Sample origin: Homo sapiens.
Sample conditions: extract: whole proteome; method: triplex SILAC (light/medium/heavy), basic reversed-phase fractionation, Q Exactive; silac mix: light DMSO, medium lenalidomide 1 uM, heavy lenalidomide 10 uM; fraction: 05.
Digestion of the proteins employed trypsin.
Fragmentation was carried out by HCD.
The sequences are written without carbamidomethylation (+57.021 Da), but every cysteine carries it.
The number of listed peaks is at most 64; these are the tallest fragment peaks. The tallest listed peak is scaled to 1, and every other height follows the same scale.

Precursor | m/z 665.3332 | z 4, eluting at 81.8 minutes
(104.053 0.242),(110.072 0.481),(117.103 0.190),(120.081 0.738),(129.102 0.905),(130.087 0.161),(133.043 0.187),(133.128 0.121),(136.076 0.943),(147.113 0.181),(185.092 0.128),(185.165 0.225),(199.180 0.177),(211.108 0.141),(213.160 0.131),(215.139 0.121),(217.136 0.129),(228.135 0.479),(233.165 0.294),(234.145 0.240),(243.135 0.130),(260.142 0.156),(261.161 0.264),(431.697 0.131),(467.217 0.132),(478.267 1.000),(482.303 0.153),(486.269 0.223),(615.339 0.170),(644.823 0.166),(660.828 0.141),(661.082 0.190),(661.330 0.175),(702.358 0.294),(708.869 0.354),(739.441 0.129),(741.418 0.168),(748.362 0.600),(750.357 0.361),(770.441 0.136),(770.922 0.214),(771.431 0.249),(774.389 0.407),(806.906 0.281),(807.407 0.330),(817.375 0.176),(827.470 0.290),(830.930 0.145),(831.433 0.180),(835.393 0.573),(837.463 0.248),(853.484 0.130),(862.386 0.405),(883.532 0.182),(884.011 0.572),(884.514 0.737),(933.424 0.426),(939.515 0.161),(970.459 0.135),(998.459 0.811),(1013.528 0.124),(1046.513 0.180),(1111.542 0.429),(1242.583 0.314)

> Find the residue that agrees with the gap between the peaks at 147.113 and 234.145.
Gap 87.032: serine (S), residue mass 87.032.

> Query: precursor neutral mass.
By the relation M = (m/z − 1.00728) × 4, M is 2657.304 Da.

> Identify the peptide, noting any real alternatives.
SREIFDSYIMKELLACSHPFSK (confident)

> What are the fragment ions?
m/z 104.053: immonium M
m/z 110.072: immonium H
m/z 120.081: immonium F
m/z 129.102: y1-18
m/z 130.087: y1-17
m/z 133.043: immonium C(cam)
m/z 136.076: immonium Y
m/z 147.113: y1
m/z 215.139: internal-EI-28
m/z 233.165: internal-IF-28
m/z 234.145: y2
m/z 243.135: internal-EI
m/z 260.142: internal-MK
m/z 261.161: internal-IF
m/z 431.697: y7^2+
m/z 467.217: y8^2+
m/z 478.267: y4
m/z 486.269: b4
m/z 644.823: y11^2+
m/z 660.828: parent-18^4+
m/z 661.082: parent-17^4+
m/z 661.330: parent-17^4+ iso1
m/z 702.358: y6
m/z 708.869: y12^2+
m/z 748.362: b6
m/z 750.357: b12^2+
m/z 774.389: y13^2+
m/z 806.906: b13^2+
m/z 807.407: b13^2+ iso1
m/z 830.930: y14^2+
m/z 831.433: y14^2+ iso1
m/z 835.393: b7
m/z 862.386: y7
m/z 933.424: y8
m/z 970.459: a8
m/z 998.459: b8
m/z 1046.513: y9
m/z 1111.542: b9
m/z 1242.583: b10